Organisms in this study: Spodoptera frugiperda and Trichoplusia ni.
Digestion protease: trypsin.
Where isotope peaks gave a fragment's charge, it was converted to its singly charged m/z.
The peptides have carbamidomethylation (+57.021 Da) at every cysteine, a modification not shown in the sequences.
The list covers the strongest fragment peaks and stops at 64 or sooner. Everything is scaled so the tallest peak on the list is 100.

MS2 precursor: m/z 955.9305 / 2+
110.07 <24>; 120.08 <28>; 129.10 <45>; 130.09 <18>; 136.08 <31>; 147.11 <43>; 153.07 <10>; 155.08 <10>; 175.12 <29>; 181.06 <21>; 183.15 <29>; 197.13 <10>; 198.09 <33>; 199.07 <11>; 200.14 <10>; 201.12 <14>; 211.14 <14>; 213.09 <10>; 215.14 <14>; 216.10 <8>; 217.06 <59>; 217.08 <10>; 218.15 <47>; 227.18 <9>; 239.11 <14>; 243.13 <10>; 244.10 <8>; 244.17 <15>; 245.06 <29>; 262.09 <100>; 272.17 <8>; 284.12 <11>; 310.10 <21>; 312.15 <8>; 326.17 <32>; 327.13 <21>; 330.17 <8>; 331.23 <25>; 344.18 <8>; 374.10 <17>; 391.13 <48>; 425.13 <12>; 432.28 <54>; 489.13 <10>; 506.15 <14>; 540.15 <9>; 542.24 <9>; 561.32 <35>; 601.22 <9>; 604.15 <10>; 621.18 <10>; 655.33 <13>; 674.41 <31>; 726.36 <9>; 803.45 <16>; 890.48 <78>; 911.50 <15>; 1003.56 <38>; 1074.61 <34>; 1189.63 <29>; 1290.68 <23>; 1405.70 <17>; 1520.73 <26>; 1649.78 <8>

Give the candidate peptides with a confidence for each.
M[+15.9949]NEDDTDALSELETLAK 0.99

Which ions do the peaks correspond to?
129.10 (y1-H2O), 130.09 (y1-NH3), 147.11 (y1), 197.13 (int. TL-H2O), 198.09 (b2-CH4SO), 199.07 (int. DT-H2O), 200.14 (y2-H2O), 201.12 (y2-NH3), 215.14 (int. TL), 217.08 (int. DT), 218.15 (y2), 243.13 (int. EL), 245.06 (b2-NH3), 262.09 (b2), 312.15 (int. LSE-H2O), 326.17 (int. LET-H2O), 327.13 (b3-CH4SO), 330.17 (int. LSE), 331.23 (y3), 344.18 (int. LET), 374.10 (b3-NH3), 391.13 (b3), 432.28 (y4), 489.13 (b4-NH3), 506.15 (b4), 561.32 (y5), 604.15 (b5-NH3), 621.18 (b5), 674.41 (y6), 803.45 (y7), 890.48 (y8), 1003.56 (y9), 1074.61 (y10), 1189.63 (y11), 1290.68 (y12), 1405.70 (y13), 1520.73 (y14), 1649.78 (y15)